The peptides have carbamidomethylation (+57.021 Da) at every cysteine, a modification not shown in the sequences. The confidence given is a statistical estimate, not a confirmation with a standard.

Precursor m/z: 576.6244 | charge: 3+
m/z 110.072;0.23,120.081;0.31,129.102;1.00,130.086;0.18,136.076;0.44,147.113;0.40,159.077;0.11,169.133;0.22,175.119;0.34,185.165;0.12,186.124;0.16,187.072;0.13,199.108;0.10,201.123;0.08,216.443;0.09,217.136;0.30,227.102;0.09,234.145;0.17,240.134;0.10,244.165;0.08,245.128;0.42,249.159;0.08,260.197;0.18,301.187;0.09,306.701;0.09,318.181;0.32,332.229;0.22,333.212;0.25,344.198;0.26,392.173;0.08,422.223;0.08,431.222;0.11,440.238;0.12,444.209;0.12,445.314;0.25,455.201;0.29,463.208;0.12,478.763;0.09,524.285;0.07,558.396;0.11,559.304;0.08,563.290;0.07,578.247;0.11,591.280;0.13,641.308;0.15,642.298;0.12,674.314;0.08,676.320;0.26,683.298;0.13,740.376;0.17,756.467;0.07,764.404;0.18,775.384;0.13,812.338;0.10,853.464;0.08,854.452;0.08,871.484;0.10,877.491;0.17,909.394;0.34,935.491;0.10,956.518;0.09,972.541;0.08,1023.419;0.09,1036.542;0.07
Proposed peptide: KEADFTTDDM(+15.99)ILGKK (prob. 0.99)
Modified residues: oxidation on M10
Chemical formula: C74H122N18O27S
Calculated mass: 1726.8448 Da
Explained intensity: 32%
Cleavages seen: 9 of 14
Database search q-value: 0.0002
Protein match: NAD-dependent epimerase/dehydratase domain-containing protein (LOC100821428, I1IIN2)
Residues: 360-374
Taxon: Brachypodium distachyon
Order not shown by the fragments: K1-D4, G13-K14
Assigned peaks: [(120.081, "F immonium"), (129.102, "y1-H2O"), (130.086, "y1-NH3"), (147.113, "y1"), (240.134, "b2-H2O"), (301.187, "a3"), (332.229, "y3"), (444.209, "b4"), (445.314, "y4"), (558.396, "y5"), (591.280, "b5"), (674.314, "b6-H2O"), (756.467, "y7-CH4SO"), (871.484, "y8-CH4SO"), (935.491, "y8"), (972.541, "y9-CH4SO"), (1023.419, "b9"), (1036.542, "y9")]

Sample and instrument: The sample is from Brachypodium distachyon. Conditions of this sample: material: leaf; health: healthy; extract: co-immunoprecipitation eluate, in-gel trypsin digest. Digestion: trypsin. Fragmentation was carried out by HCD, with Q Exactive HF as the instrument.